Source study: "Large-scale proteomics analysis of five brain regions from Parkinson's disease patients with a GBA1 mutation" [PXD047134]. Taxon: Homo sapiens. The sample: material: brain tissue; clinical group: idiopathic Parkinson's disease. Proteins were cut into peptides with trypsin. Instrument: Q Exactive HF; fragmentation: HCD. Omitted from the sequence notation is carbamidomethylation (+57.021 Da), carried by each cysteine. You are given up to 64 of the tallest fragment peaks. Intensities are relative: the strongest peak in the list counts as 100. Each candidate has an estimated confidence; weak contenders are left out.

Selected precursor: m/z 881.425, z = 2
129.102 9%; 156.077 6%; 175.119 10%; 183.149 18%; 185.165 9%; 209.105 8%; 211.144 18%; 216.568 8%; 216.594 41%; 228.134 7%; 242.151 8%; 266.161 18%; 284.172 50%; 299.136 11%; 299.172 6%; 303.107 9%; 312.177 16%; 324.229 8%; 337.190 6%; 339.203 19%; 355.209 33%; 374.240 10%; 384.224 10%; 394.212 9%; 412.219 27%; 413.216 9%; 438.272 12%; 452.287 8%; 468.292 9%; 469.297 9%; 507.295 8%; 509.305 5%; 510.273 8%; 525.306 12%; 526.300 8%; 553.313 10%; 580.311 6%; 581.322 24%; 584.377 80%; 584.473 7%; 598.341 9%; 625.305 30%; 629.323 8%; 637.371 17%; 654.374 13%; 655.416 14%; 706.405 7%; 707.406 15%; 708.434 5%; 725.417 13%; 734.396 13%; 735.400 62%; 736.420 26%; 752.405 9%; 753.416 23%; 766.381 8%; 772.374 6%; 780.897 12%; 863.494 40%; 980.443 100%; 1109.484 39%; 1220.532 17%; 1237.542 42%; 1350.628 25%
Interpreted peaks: 175.119 [y1]; 312.177 [y2]; 625.305 [y5]; 980.443 [y8]; 1109.484 [y9]; 1237.542 [y10]; 1350.628 [y11]; 299.136 [b4]; 412.219 [b5]; 525.306 [b6]; 1220.532 [y10-17]; 772.374 [y13-17(2+)]; 394.212 [b5-18]; 507.295 [b6-18]; 384.224 [a5]; 324.229 [PII internal]; 452.287 [PIIQ internal]
Best candidate: GGSPIIQEPEEPSEHR
Reliability: very strong
Chemical formula: C74H116N22O28 | Cleavages seen: 8 of 15 | Protein: Ankyrin-2 (ANK2, Q01484) | Taxon: Homo sapiens | Measured neutral mass: 1760.835 Da | Residues whose order the peaks leave open: G1-P4, P9-E11, P12-E14